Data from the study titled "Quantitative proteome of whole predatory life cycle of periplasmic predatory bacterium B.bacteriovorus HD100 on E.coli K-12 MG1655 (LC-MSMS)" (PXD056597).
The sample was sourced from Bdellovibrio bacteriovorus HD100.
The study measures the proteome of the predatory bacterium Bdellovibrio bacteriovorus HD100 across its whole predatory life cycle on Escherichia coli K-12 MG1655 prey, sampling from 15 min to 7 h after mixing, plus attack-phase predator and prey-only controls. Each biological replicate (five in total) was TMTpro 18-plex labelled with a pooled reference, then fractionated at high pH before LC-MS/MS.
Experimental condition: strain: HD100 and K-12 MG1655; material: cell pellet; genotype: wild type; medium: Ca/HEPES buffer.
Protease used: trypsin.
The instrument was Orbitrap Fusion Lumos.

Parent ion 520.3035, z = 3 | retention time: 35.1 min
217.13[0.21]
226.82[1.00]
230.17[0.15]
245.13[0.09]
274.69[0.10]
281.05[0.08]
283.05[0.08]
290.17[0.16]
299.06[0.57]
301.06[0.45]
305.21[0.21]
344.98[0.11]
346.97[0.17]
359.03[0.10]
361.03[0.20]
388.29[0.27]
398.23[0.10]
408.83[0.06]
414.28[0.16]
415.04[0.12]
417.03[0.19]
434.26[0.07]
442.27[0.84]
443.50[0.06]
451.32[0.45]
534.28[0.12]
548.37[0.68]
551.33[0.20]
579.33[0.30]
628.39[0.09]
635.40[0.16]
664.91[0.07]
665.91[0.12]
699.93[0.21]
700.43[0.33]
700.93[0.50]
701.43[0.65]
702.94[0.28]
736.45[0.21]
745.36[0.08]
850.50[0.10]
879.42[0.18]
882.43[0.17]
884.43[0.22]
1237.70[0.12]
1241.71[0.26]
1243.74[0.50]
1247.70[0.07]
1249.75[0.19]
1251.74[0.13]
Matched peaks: 451.32 -> y1, 548.37 -> y2, 274.69 -> y2²⁺, 635.40 -> y3, 736.45 -> y4, 442.27 -> b1, 579.33 -> b2, 290.17 -> b2²⁺, 414.28 -> a1, 551.33 -> a2, 305.21 -> whole tag
Suggested sequence: [+304.2071]-HHPFTSPK[+304.2071]
Est. probability: 0.99
Modified residues: a TMTpro tag on the N-terminus and a TMTpro tag on K8
Formula: C60[13C]14H113N15[15N]4O17
Monoisotopic mass: 1557.8913 Da
Mass error: -1.7 ppm
Matched intensity: 29%
Bond coverage: 6 of 7
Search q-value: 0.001
Organism: Bdellovibrio bacteriovorus
Observed mass: 1557.889 Da